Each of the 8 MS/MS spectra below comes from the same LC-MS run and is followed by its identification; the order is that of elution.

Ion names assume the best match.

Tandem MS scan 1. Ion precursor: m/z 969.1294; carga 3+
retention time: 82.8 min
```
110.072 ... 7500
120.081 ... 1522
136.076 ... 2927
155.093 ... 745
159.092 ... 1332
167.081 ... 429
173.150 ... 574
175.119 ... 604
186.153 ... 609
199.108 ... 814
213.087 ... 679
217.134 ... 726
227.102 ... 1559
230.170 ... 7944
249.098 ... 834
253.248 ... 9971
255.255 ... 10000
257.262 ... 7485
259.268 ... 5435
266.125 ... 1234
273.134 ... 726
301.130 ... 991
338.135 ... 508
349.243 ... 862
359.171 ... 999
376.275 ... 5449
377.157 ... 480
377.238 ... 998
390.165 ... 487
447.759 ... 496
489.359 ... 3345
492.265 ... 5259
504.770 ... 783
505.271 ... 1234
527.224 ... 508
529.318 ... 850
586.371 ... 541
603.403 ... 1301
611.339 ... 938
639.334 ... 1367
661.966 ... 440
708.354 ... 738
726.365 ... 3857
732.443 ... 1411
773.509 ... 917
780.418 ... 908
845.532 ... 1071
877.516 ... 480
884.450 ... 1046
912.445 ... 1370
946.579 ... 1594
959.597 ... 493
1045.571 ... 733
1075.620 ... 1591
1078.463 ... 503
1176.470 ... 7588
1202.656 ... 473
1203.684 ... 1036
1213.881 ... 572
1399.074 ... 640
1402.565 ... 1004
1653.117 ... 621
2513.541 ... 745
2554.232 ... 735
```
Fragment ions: 376.28 is y1+ | 489.36 is y2+ | 603.40 is y3+ | 732.44 is y4+ | 845.53 is y5+ | 946.58 is y6+ | 1075.62 is y7+ | 1203.68 is y8+ | 377.24 is b1+ | 492.27 is b2+ | 639.33 is b3+ | 726.37 is b4+ | 912.45 is b5+ | 1176.47 is b7+ | 1402.57 is b9+ | 586.37 is y3-NH3+ | 708.35 is b4-H2O+ | 1078.46 is b15-H2O++ | 349.24 is a1+ | 611.34 is a3+ | 884.45 is a5+ | 199.11 is int. PE-CO | 213.09 is int. DP | 227.10 is int. PE | 266.13 is int. HQ | 273.13 is int. YH-CO | 301.13 is int. YH | 390.17 is int. PEY | 527.22 is int. PEYH | 110.07 is H immonium | 120.08 is F immonium | 136.08 is Y immonium | 159.09 is W immonium | 230.17 is cleaved tag
Shortlist:
#1 [+229.1629]-FDFSWC[+45.9877]DPEYHQETLENLK[+229.1629] (confidence 90%)
Species: Pisum sativum

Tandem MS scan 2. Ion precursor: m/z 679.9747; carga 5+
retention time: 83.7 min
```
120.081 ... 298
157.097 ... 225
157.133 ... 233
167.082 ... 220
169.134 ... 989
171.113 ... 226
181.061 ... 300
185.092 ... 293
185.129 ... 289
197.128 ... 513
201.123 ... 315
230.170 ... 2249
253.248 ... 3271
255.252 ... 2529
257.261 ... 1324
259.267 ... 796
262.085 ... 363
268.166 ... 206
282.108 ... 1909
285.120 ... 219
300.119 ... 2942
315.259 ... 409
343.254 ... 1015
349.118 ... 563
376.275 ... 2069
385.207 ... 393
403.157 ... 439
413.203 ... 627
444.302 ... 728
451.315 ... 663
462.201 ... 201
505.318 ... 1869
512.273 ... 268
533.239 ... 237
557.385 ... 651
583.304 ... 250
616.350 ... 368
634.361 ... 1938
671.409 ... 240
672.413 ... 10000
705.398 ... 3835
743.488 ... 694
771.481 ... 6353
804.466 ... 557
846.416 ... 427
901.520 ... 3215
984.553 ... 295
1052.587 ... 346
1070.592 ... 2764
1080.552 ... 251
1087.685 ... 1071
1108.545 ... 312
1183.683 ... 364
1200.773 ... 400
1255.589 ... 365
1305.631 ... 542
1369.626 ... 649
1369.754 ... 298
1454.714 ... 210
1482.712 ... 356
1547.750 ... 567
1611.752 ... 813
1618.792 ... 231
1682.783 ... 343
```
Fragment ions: 376.28 is y1+ | 451.32 is y4++ | 1087.69 is y6+ | 1200.77 is y7+ | 846.42 is b5+ | 1108.55 is b7+ | 1255.59 is b8+ | 1369.63 is b9+ | 1482.71 is b10+ | 1611.75 is b11+ | 1682.78 is b12+ | 1305.63 is b9-CH4SO+ | 1547.75 is b11-CH4SO+ | 1618.79 is b12-CH4SO+ | 1080.55 is a7+ | 1454.71 is a10+ | 230.17 is cleaved tag
Shortlist:
#1 [+229.1629]-TDREDVYM[+15.9949]NIEAALTDLIGEPAK[+229.1629]K[+229.1629] (confidence 90%)
Modifications: a TMT 6/10/11-plex tag on the N-terminus, oxidation on M8, a TMT 6/10/11-plex tag on K23 and a TMT 6/10/11-plex tag on K24
Elemental formula: C140[13C]12H250N33[15N]3O48S
Mass error: +3.2 ppm
Share of listed intensity explained: 17%
Cleavages seen: 11 of 23
Species: Pisum sativum
Apparently also in the isolation window: [+229.1629]-ITLDVPSDLVALSNM[+15.9949]PVAEEK[+229.1629] (4+), giving 444.30 is b2+ | 505.32 is y2+ | 557.39 is b3+ | 634.36 is y3+ | 672.41 is b4+ | 705.40 is y4+ | 771.48 is b5+ | 804.47 is y5+ | 901.52 is y6+ | 1070.59 is b8+ | 1183.68 is b9+

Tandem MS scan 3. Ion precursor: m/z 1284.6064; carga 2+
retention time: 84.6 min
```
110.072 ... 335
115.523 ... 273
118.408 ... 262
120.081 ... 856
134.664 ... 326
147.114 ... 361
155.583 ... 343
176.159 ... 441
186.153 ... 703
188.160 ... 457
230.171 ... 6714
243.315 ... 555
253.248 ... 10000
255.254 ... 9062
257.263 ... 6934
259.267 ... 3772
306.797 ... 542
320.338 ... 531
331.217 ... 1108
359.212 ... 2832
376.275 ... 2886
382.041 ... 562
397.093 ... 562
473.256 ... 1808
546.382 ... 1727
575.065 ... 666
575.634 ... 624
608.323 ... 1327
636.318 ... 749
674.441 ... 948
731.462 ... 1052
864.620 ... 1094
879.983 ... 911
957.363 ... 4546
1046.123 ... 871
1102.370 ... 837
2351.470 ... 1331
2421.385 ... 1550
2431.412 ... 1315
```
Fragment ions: 376.28 is y1+ | 546.38 is y3+ | 674.44 is y4+ | 731.46 is y5+ | 359.21 is b1+ | 473.26 is b2+ | 636.32 is b3+ | 957.36 is b6+ | 331.22 is a1+ | 608.32 is a3+ | 120.08 is F immonium | 230.17 is cleaved tag
Shortlist:
#1 [+229.1629]-ENYGC[+45.9877]DVVC[+45.9877]FTADVGQGIK[+229.1629] (confidence 90%)
Species: Pisum sativum

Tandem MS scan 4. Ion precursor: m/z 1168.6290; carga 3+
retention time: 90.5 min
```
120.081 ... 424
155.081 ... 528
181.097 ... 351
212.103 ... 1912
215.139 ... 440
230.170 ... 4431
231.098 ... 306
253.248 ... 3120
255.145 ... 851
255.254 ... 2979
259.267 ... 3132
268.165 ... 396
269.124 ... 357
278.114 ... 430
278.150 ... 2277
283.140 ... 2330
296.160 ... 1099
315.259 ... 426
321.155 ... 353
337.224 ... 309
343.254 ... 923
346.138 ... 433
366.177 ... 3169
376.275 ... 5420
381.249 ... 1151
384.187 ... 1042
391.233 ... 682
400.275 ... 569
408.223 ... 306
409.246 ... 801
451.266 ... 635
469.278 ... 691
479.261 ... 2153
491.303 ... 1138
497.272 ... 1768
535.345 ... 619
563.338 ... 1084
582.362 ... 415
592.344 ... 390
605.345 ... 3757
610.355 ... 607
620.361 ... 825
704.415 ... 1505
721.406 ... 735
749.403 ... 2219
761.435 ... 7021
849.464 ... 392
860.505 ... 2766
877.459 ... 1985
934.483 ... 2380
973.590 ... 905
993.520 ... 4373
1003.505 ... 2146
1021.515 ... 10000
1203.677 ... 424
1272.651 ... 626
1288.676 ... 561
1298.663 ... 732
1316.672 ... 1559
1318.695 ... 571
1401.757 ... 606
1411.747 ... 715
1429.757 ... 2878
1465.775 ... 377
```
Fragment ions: 376.28 is y1+ | 491.30 is y2+ | 605.35 is y3+ | 704.42 is y4+ | 761.44 is y5+ | 860.51 is y6+ | 973.59 is y7+ | 1203.68 is y9+ | 1318.70 is y10+ | 1465.78 is y11+ | 343.25 is b1+ | 400.28 is b2+ | 563.34 is b3+ | 620.36 is b4+ | 749.40 is b5+ | 877.46 is b6+ | 934.48 is b7+ | 1021.52 is b8+ | 1316.67 is b11+ | 1429.76 is b12+ | 1003.51 is b8-H2O+ | 1298.66 is b11-H2O+ | 1411.75 is b12-H2O+ | 315.26 is a1+ | 535.35 is a3+ | 721.41 is a5+ | 849.46 is a6+ | 993.52 is a8+ | 1288.68 is a11+ | 1401.76 is a12+ | 155.08 is int. PG | 212.10 is int. PGG | 215.14 is int. TI | 231.10 is int. TE | 268.17 is int. IPG | 278.11 is int. GYG | 278.15 is int. PPT-H2O | 283.14 is int. PGGA | 296.16 is int. PPT | 384.19 is int. PGGAT | 409.25 is int. PPTI | 497.27 is int. PGGATL | 120.08 is F immonium | 230.17 is cleaved tag
Shortlist:
#1 [+229.1629]-LGYGEQGSPPTIPGGATLIFDTELVGVNDK[+229.1629] (confidence 99%)
Modifications: a TMT 6/10/11-plex tag on the N-terminus and a TMT 6/10/11-plex tag on K30
Elemental formula: C152[13C]8H253N35[15N]2O50
Mass error: +1.4 ppm
Share of listed intensity explained: 77%
Cleavages seen: 20 of 29
Species: Pisum sativum

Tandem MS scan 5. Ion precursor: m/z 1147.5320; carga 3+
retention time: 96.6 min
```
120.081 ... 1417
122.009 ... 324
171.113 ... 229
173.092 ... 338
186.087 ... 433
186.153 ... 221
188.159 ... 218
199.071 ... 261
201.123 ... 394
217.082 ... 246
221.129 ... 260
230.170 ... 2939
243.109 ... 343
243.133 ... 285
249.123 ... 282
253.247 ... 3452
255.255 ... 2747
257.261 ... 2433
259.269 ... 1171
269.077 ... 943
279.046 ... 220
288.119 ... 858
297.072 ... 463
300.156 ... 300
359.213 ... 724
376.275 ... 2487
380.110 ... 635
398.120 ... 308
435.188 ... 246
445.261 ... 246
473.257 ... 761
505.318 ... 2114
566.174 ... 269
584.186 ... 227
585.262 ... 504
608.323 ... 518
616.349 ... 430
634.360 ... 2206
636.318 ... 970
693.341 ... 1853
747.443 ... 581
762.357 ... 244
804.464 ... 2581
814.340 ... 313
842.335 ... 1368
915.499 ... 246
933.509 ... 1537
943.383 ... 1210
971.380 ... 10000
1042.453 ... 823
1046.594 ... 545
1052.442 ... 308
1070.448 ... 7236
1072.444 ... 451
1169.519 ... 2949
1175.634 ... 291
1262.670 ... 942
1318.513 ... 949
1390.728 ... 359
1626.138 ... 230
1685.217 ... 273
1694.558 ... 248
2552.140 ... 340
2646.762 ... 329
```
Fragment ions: 376.28 is y1+ | 505.32 is y2+ | 634.36 is y3+ | 747.44 is y4+ | 804.46 is y5+ | 933.51 is y6+ | 1046.59 is y7+ | 1175.63 is y8+ | 1262.67 is y9+ | 1390.73 is y11+ | 359.21 is b1+ | 473.26 is b2+ | 636.32 is b3+ | 693.34 is b4+ | 842.34 is b5+ | 971.38 is b6+ | 1070.45 is b7+ | 1169.52 is b8+ | 1318.51 is b9+ | 616.35 is y3-H2O+ | 915.50 is y6-H2O+ | 1052.44 is b7-H2O+ | 445.26 is a2+ | 608.32 is a3+ | 814.34 is a5+ | 943.38 is a6+ | 1042.45 is a7+ | 171.11 is int. LG | 173.09 is int. TA | 186.09 is int. GQ | 199.07 is int. SE-H2O | 217.08 is int. SE | 221.13 is int. FT-CO | 243.11 is int. GQG | 243.13 is int. EL | 249.12 is int. FT | 269.08 is int. C[+45.9877]F-CO | 279.05 is int. C[+45.9877]E | 288.12 is int. TAD | 297.07 is int. C[+45.9877]F | 300.16 is int. ADL | 380.11 is int. C[+45.9877]FT-H2O | 398.12 is int. C[+45.9877]FT | 435.19 is int. FTAD | 120.08 is F immonium | 230.17 is cleaved tag
Shortlist:
#1 [+229.1629]-ENYGC[+45.9877]EVVC[+45.9877]FTADLGQGASELEGLEEK[+229.1629] (confidence 90%)
Species: Pisum sativum

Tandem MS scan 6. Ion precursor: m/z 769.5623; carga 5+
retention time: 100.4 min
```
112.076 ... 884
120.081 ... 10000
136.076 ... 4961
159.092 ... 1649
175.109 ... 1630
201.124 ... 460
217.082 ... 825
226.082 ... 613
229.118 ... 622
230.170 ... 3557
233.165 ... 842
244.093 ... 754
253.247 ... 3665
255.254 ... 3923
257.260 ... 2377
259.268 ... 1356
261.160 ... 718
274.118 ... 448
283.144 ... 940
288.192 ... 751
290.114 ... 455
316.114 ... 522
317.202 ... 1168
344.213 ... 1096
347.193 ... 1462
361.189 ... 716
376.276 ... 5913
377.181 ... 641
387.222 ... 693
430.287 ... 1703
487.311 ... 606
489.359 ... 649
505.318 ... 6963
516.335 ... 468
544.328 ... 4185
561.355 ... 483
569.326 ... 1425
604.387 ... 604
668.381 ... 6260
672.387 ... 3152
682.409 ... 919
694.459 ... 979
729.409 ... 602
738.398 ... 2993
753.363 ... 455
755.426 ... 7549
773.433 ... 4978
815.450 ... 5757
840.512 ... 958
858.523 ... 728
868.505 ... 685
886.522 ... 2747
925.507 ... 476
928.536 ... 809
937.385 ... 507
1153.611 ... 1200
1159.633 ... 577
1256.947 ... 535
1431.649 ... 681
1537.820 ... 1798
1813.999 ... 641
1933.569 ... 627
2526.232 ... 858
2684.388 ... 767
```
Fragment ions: 376.28 is y1+ | 505.32 is y2+ | 668.38 is y3+ | 815.45 is y4+ | 928.54 is y5+ | 317.20 is b1+ | 430.29 is b2+ | 544.33 is b3+ | 672.39 is b4+ | 773.43 is b5+ | 886.52 is b6+ | 487.31 is y2-H2O+ | 755.43 is b5-H2O+ | 868.51 is b6-H2O+ | 1159.63 is b9-H2O+ | 516.34 is a3+ | 858.52 is a6+ | 201.12 is int. ID-CO | 217.08 is int. DT | 229.12 is int. ID | 233.17 is int. IF-CO | 261.16 is int. IF | 316.11 is int. DEA | 120.08 is F immonium | 136.08 is Y immonium | 230.17 is cleaved tag
Shortlist:
#1 [+229.1629]-SLNQTIFGSYGIDC[+45.9877]SFDTDNDEAFIFYEK[+229.1629] (confidence 90%)
Species: Pisum sativum

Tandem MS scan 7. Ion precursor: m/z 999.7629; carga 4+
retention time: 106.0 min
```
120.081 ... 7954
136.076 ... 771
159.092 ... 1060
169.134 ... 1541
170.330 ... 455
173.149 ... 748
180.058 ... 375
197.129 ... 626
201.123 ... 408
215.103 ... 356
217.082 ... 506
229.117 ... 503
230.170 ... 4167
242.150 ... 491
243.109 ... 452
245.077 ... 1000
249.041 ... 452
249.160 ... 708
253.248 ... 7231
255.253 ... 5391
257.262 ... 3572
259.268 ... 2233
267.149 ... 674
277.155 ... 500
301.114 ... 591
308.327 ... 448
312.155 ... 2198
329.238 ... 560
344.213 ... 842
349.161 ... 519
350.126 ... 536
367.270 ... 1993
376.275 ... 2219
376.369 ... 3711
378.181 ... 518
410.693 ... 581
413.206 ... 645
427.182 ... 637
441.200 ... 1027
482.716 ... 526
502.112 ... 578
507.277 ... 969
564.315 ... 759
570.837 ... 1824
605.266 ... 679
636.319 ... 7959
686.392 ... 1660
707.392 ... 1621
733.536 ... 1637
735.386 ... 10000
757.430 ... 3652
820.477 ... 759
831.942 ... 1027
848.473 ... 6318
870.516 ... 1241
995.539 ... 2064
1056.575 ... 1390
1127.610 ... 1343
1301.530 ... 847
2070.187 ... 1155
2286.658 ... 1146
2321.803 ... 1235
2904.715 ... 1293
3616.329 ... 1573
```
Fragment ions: 376.28 is y1+ | 733.54 is y2+ | 367.27 is y2++ | 570.84 is y5++ | 831.94 is y9++ | 344.21 is b1+ | 507.28 is b2+ | 636.32 is b3+ | 735.39 is b4+ | 848.47 is b5+ | 995.54 is b6+ | 707.39 is a4+ | 820.48 is a5+ | 169.13 is int. PV-CO | 197.13 is int. PV | 201.12 is int. EV-CO | 215.10 is int. VD | 217.08 is int. TD | 229.12 is int. EV | 245.08 is int. DE | 249.16 is int. YL-CO | 277.16 is int. YL | 312.16 is int. DPV | 413.21 is int. TDPV | 427.18 is int. DPVD | 441.20 is int. PVDE | 120.08 is F immonium | 136.08 is Y immonium | 230.17 is cleaved tag
Shortlist:
#1 [+229.1629]-NYEVIFFTDPVDEYLMQYLMDYEDK[+229.1629]K[+229.1629] (confidence 90%)
Modifications: a TMT 6/10/11-plex tag on the N-terminus, a TMT 6/10/11-plex tag on K25 and a TMT 6/10/11-plex tag on K26
Elemental formula: C177[13C]12H278N33[15N]3O54S2
Mass error: +8.9 ppm
Share of listed intensity explained: 56%
Cleavages seen: 10 of 25
Species: Pisum sativum

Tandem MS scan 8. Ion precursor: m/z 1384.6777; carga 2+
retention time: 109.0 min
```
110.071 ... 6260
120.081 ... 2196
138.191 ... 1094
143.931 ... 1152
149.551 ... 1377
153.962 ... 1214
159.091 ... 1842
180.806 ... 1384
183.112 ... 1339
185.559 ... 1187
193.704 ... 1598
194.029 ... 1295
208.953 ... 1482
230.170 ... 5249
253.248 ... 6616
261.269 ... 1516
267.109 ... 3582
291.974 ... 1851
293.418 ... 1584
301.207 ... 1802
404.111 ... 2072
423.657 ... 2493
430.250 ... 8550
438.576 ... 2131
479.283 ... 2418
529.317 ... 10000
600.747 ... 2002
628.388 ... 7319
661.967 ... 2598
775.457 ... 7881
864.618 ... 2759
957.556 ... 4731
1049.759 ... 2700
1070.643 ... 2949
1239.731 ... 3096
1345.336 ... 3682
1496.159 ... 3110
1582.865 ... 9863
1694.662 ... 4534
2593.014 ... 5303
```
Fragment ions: 301.21 is b1+ | 430.25 is b2+ | 529.32 is b3+ | 628.39 is b4+ | 775.46 is b5+ | 1582.87 is b12+ | 957.56 is b7-H2O+ | 1070.64 is b8-H2O+ | 267.11 is int. EH | 110.07 is H immonium | 120.08 is F immonium | 159.09 is W immonium | 230.17 is cleaved tag
Shortlist:
#1 [+229.1629]-AEVVFLSIVEHEVEFWNM[+15.9949]SSGN (confidence 90%)
Modifications: a TMT 6/10/11-plex tag on the N-terminus and oxidation on M18
Elemental formula: C122[13C]4H187N28[15N]O39S
Mass error: +1.5 ppm
Share of listed intensity explained: 53%
Cleavages seen: 6 of 21
Species: Pisum sativum

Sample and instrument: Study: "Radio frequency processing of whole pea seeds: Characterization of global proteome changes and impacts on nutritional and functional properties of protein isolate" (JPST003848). Derived from Lathyrus oleraceus subsp. oleraceus. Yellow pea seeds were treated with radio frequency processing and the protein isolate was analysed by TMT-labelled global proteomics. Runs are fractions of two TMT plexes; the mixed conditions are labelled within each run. Sample conditions: material: seed protein isolate. Protease for the digest: trypsin. Measurements were performed with Q Exactive as the instrument.